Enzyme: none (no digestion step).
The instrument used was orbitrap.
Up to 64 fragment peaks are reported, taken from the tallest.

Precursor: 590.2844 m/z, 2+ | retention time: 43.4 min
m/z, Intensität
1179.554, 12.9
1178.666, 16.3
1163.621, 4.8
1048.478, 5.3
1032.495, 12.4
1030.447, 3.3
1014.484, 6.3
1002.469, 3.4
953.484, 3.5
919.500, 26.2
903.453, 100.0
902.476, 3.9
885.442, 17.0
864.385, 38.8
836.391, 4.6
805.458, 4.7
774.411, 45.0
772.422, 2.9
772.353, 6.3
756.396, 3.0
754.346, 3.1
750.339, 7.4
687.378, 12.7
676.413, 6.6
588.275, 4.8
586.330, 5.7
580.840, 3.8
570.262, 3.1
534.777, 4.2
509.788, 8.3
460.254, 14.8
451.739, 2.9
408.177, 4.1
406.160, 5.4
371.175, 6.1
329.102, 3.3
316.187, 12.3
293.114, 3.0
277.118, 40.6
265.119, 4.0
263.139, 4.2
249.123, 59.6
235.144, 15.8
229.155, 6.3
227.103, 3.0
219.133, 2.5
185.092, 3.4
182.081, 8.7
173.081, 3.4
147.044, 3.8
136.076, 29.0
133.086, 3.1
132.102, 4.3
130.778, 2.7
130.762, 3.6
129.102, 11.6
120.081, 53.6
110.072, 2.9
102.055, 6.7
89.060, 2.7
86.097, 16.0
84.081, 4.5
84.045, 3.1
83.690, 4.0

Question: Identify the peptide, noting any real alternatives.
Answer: FEESTRNPSL
Estimated probability: 99%
Other possibilities: -

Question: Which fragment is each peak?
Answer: 903.453 (y8), 249.123 (a2), 120.081 (imm. F), 774.411 (y7), 277.118 (b2), 864.385 (b7), 885.442 (y8-H2O), 86.097 (imm. L/I), 687.378 (y6), 1032.495 (y9), 316.187 (y3), 750.339 (b6), 102.055 (imm. E), 1014.484 (y9-H2O), 586.330 (y5), 406.160 (b3), 1048.478 (b9), 836.391 (a7), 132.102 (y1), 185.092 (int. PS), 84.045 (imm. E-H2O), 756.396 (y7-H2O), 219.133 (y2)

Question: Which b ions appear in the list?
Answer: b2, b3, b6, b7 and b9.

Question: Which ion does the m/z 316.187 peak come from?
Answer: The identity of the m/z 316.187 peak is y3: the last 3 residues (PSL), charge 1+.

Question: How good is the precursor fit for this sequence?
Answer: By calculation the m/z is 590.2857, which means an error of -2.1 ppm.